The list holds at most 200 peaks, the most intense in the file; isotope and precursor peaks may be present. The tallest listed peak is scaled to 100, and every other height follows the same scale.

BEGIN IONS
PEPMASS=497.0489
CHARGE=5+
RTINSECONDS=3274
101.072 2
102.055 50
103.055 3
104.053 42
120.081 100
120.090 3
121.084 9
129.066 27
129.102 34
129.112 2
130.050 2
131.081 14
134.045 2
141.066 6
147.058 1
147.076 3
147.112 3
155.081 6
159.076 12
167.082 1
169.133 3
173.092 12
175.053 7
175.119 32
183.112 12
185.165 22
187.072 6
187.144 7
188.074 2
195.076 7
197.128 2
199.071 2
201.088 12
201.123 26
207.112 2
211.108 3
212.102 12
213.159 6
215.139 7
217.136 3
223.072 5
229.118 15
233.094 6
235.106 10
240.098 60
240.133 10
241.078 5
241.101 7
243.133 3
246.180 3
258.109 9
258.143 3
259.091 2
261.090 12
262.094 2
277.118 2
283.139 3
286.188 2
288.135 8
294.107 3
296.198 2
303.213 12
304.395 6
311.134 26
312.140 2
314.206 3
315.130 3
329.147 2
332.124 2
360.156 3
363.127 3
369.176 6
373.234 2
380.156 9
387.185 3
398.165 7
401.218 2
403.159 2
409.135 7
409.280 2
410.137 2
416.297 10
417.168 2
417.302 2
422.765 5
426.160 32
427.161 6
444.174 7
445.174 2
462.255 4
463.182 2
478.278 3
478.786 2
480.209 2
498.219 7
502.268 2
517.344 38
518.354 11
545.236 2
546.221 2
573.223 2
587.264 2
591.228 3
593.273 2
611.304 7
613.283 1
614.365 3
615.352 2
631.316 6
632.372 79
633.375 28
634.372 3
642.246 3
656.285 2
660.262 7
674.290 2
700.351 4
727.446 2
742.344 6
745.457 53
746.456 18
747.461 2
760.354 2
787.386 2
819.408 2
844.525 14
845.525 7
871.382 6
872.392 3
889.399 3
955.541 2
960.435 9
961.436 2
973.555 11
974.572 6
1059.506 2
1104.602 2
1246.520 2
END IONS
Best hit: EQADFSAEEKELMEVIDTLKR (99%)
Elemental formula: C106H173N27O39S | Calculated monoisotopic mass: 2480.2105 Da | Error: -0.9 ppm | Explained intensity: 74% | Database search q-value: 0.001 | Source protein: Uncharacterized protein (PCOR1329_LOCUS39573, A0ABN9TJQ6)
Annotation: 101.072 immonium Q, 102.055 a1, 104.053 immonium M, 120.081 immonium F, 121.084 immonium F 13C, 129.112 immonium R, 131.081 int SA-CO, 141.066 int SA-H2O, 159.076 int SA, 173.092 int AE-CO, 175.119 y1, 185.165 int VI-CO, 187.072 int AD, 187.144 int TL-CO, 188.074 int AD 13C, 197.128 int TL-H2O, 201.088 int AE, 201.123 int EV-CO, 207.112 int FS-CO, 211.108 int EV-H2O, 213.159 int VI, 215.139 int TL, 229.118 int EV, 233.094 int ME-CO, 235.106 int FS, 240.098 b2-H2O, 240.133 int EK-H2O, 241.078 b2-NH3, 241.101 b2-H2O 13C, 243.133 int EL, 258.109 b2, 258.143 int EK, 259.091 int EE, 261.090 int ME, 262.094 int ME 13C, 286.188 y2-NH3, 303.213 y2, 311.134 b3-H2O, 312.140 b3-H2O 13C, 315.130 int QAD, 329.147 b3, 360.156 int MEV, 369.176 int EEK-H2O, 373.234 y6(2+), 387.185 int EEK, 416.297 y3, 417.302 y3 13C, 422.765 y7(2+), 426.160 b4-H2O, 427.161 b4-H2O 13C, 444.174 b4, 445.174 b4 13C, 478.278 y8-H2O(2+), 502.268 int KELM, 517.344 y4, 573.223 b5-H2O, 614.365 y5-H2O, 632.372 y5, 633.375 y5 13C, 634.372 y5 13C2, 660.262 b6-H2O, 727.446 y6-H2O, 745.457 y6, 746.456 y6 13C, 747.461 y6 13C2, 844.525 y7, 845.525 y7 13C, 1104.602 y9, 1246.520 b11-H2O

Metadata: Sample: Prorocentrum donghaiense. Experimental condition: material: cells (field phytoplankton); setting: coastal sea, dinoflagellate bloom area; extract: tryptic peptides, high-pH reversed-phase fraction. Digestion: trypsin. The peptide ions were fragmented by HCD; the mass spectrometer was Q Exactive HF.